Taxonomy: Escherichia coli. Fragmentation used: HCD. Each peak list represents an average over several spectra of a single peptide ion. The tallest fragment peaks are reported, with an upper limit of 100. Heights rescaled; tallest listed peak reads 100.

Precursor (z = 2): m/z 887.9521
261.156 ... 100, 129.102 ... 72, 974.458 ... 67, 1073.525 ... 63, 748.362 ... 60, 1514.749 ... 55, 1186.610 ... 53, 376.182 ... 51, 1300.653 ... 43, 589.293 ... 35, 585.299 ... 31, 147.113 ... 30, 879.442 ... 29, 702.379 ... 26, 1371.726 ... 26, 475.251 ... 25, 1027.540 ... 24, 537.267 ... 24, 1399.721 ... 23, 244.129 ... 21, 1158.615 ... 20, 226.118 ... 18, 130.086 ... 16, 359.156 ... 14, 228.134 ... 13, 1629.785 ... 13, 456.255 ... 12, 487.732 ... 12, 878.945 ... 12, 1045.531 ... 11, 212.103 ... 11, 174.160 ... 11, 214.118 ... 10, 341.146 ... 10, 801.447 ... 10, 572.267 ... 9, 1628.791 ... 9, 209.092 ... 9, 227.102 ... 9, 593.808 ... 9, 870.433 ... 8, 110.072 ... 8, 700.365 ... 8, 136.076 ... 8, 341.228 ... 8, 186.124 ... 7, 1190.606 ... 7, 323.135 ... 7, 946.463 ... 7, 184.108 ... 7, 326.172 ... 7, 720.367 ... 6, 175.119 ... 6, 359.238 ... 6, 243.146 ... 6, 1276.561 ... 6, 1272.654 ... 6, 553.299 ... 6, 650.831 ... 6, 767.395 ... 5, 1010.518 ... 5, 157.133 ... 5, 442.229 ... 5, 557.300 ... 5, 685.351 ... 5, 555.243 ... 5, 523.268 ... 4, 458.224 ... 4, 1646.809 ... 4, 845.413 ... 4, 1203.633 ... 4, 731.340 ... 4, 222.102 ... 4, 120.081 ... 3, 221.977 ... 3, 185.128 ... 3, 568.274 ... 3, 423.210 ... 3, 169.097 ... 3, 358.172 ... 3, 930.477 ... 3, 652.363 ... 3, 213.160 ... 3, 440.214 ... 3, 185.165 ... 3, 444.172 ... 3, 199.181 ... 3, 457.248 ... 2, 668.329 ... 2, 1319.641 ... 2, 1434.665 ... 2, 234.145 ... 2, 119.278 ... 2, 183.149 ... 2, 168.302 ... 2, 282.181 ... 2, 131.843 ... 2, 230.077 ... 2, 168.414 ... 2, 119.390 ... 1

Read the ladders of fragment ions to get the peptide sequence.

Neutral precursor mass: 1773.890 Da, from m/z 887.9521 at charge 2+.

y series, read from the C-terminus, beginning at water plus a proton (19.018):
y1 147.113: +128.095 = K
y2 261.156: +114.043 = N
y3 376.182: +115.026 = D
y4 475.251: +99.069 = V
y5 589.293: +114.042 = N
y6 702.379: +113.086 = L/I
y7 801.447: +99.068 = V
y9 1027.540: +226.093 = a gap (could be E + P, in either order)
y10 1190.606: +163.066 = Y
y11 1319.641: +129.035 = E
y12 1434.665: +115.024 = D
Remaining mass between the last y ion and MH+: 340.23 = a gap that this step does not resolve

Starting from a proton (1.007), the b series reads from the N-terminus:
b2 185.128: +184.121 = a gap (could be A + L/I, in either order)
b3 341.228: +156.100 = R
b4 456.255: +115.027 = D
b5 585.299: +129.044 = E
b6 748.362: +163.063 = Y
b7 845.413: +97.051 = P
b8 974.458: +129.045 = E
b9 1073.525: +99.067 = V
b10 1186.610: +113.085 = L/I
b11 1300.653: +114.043 = N
b12 1399.721: +99.068 = V
b13 1514.749: +115.028 = D
b14 1628.791: +114.042 = N
Last b -> MH+ - H2O (whole peptide): 128.10 = K

Result: <184.121>RDEYPEVLNVDNK, incomplete where a mass is shown. Read L as L or I.

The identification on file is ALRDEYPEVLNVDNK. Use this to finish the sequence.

AL weighs 184.121, for the gap of 184.121.
Peptide mass: 1773.890 Da (calculated).

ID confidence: 99%
Peak labels: y1 at 147.113 | y2 at 261.156 | y3 at 376.182 | y4 at 475.251 | y5 at 589.293 | y6 at 702.379 | y7 at 801.447 | y9 at 1027.540 | y10 at 1190.606 | y11 at 1319.641 | y12 at 1434.665 | b2 at 185.128 | b3 at 341.228 | b4 at 456.255 | b5 at 585.299 | b6 at 748.362 | b7 at 845.413 | b7(2+) at 423.210 | b8 at 974.458 | b8(2+) at 487.732 | b9 at 1073.525 | b9(2+) at 537.267 | b10 at 1186.610 | b10(2+) at 593.808 | b11 at 1300.653 | b11(2+) at 650.831 | b12 at 1399.721 | b12(2+) at 700.365 | b13 at 1514.749 | b14 at 1628.791 | y1-H2O at 129.102 | y1-NH3 at 130.086 | y2-H2O at 243.146 | y2-NH3 at 244.129 | y3-H2O at 358.172 | y3-NH3 at 359.156 | y4-NH3 at 458.224 | y5-NH3 at 572.267 | y6-NH3 at 685.351 | y9-NH3 at 1010.518 | b5-NH3 at 568.274 | b6-NH3 at 731.340 | a2 at 157.133 | a5 at 557.300 | a6 at 720.367 | a8 at 946.463 | a9 at 1045.531 | a10 at 1158.615 | a11 at 1272.654 | a12 at 1371.726 | precursor-H2O(2+) at 878.945 | precursor-NH3(2+) at 879.442 | internal-VL-CO at 185.165 | internal-NV-CO at 186.124 | internal-PE-H2O at 209.092 | internal-VL at 213.160 | internal-NV at 214.118 | internal-PE at 227.102 | internal-LN at 228.134 | internal-DN at 230.077 | internal-PEV at 326.172 | internal-LNVD at 442.229 | internal-PEVLN at 553.299 | internal-PEVLNV at 652.363 | immonium Y at 136.076 | b14 13C at 1629.785